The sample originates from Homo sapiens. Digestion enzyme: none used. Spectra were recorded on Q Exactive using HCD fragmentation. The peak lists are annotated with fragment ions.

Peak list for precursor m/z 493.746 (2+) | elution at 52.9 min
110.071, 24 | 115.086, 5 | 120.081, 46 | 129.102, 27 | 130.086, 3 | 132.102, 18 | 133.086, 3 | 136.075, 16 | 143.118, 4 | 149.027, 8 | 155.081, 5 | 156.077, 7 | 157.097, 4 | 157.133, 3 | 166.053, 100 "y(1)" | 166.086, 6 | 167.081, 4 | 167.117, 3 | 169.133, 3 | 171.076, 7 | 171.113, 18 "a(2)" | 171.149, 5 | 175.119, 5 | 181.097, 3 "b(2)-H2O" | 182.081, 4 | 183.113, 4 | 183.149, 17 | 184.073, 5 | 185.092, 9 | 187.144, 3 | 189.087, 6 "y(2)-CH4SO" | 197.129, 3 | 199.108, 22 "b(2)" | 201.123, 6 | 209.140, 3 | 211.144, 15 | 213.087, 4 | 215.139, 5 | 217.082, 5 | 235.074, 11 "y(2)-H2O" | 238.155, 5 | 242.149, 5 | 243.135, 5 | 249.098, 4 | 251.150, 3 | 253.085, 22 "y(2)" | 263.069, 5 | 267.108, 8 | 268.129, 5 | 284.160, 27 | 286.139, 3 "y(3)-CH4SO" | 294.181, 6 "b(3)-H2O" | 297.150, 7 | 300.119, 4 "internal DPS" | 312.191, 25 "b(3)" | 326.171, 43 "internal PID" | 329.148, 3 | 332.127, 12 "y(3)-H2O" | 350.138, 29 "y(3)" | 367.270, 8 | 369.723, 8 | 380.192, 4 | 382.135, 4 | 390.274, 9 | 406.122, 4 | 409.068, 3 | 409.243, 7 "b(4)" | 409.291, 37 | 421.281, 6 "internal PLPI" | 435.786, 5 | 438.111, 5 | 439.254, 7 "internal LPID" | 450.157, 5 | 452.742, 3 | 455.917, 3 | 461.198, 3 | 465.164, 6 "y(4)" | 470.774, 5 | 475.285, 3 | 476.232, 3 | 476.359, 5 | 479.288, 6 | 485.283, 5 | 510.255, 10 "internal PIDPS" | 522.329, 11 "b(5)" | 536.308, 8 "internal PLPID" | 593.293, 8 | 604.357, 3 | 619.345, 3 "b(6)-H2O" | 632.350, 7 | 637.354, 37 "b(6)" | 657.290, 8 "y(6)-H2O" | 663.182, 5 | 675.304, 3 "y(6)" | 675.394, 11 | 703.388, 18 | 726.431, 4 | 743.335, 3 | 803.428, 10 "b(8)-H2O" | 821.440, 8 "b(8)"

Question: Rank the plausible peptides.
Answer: TPLPIDPSM(ox) (near certain)

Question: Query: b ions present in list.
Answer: b2, b3, b4, b5, b6 and b8.

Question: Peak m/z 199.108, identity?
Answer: The m/z 199.108 peak is b(2), meaning the first 2 residues (TP), charge 1+.

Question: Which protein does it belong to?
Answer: Cyclin-dependent kinase 11A (CDK11A, Q9UQ88), residues 714 to 722 (other genes whose proteins hold it: 1).

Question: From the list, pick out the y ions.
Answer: y1, y2, y3, y4 and y6.